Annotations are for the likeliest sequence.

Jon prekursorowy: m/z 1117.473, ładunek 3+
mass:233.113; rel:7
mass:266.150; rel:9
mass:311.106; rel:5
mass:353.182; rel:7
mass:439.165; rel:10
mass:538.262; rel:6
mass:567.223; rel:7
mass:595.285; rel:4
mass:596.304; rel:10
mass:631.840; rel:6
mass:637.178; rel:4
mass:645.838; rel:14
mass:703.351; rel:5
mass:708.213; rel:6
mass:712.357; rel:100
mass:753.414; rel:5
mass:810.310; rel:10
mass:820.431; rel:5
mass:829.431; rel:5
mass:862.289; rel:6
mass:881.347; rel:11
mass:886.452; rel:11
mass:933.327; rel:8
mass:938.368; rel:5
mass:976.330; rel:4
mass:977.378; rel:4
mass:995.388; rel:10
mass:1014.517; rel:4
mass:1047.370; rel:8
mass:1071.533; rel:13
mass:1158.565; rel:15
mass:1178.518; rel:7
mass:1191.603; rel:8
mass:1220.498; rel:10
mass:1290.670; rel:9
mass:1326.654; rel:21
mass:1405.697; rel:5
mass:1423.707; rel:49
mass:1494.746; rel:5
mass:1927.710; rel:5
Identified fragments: nothing assigned
Peptide candidates: unidentified

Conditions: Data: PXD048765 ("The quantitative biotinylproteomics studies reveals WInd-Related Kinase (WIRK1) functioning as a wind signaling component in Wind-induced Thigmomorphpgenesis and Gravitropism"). Sample organism: Arabidopsis thaliana. Experimental condition: material: aerial parts; treatment: wind 4 m/s for 5 min; genotype: MKK1-TurboID transgenic. Mass spectrometer: Orbitrap Fusion Lumos.